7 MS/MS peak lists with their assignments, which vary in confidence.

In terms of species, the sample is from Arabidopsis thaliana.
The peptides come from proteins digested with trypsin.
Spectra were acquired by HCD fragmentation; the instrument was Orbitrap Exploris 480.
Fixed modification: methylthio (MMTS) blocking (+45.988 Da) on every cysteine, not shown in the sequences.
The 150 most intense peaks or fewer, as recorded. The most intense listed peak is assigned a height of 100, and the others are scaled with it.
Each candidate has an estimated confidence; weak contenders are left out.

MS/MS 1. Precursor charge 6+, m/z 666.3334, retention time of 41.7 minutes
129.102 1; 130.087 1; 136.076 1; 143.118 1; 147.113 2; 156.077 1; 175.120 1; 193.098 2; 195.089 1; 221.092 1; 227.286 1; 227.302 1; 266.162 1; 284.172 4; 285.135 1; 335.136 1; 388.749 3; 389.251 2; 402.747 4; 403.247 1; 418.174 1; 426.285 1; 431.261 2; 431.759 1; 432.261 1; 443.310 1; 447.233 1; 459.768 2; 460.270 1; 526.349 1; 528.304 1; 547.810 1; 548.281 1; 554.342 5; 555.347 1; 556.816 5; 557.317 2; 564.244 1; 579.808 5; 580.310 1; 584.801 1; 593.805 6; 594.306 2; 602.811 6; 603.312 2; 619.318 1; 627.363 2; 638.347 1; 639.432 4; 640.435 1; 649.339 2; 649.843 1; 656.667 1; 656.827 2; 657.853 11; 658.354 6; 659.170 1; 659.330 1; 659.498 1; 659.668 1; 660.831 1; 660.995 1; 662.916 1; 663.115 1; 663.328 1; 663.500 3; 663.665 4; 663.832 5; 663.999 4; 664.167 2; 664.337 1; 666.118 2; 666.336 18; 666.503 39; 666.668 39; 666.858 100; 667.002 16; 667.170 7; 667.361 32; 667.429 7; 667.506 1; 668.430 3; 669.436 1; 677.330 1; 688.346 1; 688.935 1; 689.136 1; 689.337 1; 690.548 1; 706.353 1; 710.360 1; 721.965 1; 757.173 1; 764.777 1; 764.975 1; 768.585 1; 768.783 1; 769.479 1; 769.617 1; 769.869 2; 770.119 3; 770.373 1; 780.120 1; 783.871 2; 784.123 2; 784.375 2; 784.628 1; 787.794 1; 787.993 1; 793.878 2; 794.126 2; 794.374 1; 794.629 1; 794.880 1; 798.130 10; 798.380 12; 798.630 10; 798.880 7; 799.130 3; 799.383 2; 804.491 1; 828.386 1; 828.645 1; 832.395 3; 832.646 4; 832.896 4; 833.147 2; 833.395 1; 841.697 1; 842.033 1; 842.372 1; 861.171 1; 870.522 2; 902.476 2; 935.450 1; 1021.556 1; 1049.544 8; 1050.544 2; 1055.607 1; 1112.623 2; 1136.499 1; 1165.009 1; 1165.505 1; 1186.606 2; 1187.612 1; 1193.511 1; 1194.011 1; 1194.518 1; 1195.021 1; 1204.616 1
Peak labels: no assignments
Rank 1: no confident match

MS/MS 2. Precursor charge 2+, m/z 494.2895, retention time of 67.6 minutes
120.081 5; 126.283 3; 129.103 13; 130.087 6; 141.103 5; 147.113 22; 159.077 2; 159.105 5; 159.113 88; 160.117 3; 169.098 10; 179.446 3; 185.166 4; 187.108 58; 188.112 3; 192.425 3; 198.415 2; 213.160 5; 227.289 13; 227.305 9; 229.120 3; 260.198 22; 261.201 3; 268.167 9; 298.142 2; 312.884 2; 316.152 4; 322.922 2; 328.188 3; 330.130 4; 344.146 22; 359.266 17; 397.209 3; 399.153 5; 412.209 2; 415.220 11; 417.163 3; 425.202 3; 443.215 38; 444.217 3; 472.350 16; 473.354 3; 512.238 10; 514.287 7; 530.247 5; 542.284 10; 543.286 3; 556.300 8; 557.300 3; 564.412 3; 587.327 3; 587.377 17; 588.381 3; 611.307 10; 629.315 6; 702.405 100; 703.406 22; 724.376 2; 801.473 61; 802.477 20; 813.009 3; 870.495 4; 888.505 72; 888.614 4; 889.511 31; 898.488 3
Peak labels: no assignments
Rank 1: none found

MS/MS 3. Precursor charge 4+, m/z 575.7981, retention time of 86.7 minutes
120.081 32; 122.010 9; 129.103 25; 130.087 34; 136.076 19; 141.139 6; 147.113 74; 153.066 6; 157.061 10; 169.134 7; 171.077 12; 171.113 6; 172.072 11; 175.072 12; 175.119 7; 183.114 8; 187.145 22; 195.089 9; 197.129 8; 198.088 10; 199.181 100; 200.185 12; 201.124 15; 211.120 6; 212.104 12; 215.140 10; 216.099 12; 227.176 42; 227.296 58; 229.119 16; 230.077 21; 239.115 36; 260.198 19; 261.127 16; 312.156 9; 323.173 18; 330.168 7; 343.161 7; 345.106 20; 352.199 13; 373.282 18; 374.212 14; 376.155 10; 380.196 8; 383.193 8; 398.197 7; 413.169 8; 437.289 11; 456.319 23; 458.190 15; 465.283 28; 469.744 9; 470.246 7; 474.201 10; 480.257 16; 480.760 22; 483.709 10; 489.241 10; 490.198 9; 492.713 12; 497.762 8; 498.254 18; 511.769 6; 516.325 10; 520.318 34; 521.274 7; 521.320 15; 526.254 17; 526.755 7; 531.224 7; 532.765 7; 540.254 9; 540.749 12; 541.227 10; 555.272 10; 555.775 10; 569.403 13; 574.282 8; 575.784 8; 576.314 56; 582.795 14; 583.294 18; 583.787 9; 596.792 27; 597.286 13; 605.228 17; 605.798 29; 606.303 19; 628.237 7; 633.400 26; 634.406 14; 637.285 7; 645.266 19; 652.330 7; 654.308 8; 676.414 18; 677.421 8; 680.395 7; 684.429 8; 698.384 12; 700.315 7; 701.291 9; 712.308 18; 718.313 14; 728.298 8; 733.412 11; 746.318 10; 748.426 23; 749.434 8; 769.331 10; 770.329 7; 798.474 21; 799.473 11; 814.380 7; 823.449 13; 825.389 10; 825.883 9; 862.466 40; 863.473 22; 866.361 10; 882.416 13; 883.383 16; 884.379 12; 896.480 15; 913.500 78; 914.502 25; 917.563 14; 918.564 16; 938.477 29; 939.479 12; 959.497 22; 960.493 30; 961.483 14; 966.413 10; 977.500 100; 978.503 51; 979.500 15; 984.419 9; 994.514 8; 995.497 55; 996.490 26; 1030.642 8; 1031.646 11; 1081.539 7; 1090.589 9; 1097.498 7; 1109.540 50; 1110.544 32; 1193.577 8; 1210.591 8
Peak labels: no assignments
Rank 1: none found

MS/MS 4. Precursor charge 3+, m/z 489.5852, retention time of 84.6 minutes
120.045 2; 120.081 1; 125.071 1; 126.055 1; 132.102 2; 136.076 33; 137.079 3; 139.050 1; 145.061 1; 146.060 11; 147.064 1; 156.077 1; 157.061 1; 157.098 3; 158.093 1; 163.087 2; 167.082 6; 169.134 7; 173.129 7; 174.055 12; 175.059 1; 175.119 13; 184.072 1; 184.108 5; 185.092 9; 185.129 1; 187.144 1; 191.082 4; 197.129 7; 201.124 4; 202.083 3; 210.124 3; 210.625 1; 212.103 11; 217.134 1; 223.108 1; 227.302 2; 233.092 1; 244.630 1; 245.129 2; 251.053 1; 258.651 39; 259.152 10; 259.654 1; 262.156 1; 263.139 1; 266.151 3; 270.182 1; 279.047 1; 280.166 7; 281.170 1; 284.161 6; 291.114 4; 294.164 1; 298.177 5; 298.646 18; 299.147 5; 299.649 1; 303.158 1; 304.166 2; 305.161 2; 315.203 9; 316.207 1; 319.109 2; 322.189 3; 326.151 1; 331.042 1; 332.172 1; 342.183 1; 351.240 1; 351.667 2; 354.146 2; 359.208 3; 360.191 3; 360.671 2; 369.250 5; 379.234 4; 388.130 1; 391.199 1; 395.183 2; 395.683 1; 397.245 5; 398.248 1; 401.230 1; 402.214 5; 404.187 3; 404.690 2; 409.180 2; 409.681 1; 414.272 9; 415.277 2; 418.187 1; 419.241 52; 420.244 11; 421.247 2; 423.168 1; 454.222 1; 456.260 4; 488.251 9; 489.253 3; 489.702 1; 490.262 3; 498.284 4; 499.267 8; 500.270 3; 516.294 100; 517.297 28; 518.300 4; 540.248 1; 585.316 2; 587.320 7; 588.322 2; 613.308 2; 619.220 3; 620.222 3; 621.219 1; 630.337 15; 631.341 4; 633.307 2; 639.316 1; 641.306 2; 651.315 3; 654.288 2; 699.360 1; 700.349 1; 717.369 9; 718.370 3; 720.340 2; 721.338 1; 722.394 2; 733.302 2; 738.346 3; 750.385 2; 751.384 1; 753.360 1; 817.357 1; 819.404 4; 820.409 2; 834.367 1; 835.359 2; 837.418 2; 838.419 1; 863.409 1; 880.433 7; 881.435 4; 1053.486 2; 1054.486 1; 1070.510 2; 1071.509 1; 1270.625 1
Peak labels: no assignments
Rank 1: no confident match

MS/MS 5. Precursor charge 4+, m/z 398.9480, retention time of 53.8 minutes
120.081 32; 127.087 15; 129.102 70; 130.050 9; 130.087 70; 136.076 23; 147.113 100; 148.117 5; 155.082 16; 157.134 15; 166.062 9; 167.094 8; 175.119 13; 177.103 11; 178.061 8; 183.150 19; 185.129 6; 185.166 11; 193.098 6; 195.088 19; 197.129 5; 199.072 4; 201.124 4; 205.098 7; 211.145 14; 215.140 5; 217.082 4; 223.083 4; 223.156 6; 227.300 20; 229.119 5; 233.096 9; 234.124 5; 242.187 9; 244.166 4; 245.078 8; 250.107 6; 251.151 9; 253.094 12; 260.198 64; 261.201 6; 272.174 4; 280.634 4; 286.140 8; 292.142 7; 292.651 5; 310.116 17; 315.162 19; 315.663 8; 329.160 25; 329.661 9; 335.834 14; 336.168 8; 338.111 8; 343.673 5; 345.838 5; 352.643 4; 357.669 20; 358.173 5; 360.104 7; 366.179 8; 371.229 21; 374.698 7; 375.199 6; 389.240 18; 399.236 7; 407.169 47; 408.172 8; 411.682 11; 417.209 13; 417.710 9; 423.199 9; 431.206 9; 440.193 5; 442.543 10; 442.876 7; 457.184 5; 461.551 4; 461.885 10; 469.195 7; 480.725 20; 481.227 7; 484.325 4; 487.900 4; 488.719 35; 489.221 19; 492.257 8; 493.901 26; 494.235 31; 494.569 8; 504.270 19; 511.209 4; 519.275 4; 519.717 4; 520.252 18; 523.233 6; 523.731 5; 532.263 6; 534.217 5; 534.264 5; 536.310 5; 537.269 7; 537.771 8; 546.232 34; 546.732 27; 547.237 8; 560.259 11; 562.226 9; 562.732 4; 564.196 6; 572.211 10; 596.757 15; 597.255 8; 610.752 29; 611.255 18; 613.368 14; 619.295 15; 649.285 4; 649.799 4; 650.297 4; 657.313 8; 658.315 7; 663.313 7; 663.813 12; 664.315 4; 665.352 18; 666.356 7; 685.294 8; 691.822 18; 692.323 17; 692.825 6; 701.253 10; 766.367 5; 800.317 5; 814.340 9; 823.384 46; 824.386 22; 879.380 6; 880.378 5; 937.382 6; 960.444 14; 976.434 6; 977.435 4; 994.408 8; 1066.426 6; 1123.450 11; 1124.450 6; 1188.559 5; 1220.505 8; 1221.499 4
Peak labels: no assignments
Rank 1: unidentified

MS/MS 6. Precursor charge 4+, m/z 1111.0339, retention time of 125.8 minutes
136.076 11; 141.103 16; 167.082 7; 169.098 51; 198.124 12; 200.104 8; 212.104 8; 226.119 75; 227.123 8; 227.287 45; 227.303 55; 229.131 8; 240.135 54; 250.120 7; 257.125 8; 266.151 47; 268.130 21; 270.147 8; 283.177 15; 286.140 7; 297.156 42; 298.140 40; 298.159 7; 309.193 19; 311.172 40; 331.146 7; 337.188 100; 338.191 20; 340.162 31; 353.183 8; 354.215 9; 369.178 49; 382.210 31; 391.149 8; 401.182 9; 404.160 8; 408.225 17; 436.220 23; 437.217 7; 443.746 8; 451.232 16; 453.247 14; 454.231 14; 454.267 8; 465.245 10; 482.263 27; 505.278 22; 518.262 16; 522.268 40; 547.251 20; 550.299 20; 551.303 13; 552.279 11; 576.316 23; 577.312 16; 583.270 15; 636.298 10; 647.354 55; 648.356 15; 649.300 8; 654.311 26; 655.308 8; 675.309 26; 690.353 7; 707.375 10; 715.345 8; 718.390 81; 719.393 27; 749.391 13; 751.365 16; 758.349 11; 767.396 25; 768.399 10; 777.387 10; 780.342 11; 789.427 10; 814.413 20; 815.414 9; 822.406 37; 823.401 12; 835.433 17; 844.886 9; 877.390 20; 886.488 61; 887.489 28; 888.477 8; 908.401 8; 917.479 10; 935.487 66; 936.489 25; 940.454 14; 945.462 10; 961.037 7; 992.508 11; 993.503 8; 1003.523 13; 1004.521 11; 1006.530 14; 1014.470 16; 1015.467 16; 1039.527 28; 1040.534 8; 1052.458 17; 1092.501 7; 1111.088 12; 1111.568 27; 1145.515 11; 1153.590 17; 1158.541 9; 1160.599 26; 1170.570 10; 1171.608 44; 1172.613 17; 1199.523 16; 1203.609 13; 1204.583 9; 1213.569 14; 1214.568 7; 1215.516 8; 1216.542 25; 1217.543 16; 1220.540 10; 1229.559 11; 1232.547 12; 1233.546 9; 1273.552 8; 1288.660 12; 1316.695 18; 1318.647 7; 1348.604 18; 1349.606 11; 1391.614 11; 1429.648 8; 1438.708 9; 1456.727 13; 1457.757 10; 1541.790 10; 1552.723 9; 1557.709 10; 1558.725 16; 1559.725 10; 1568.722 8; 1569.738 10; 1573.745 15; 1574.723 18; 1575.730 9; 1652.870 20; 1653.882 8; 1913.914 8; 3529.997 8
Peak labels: no assignments
Rank 1: unidentified

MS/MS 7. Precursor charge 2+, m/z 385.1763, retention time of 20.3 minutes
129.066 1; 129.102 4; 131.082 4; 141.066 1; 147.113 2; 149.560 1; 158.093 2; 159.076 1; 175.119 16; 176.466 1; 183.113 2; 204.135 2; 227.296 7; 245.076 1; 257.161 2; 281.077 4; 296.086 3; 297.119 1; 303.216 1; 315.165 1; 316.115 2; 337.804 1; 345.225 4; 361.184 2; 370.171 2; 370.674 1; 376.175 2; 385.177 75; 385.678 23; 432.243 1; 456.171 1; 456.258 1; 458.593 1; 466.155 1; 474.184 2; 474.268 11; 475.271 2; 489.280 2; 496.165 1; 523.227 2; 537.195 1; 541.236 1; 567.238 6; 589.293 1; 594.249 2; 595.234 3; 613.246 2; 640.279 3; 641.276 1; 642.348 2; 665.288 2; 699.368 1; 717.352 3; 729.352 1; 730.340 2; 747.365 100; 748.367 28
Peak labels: no assignments
Rank 1: none found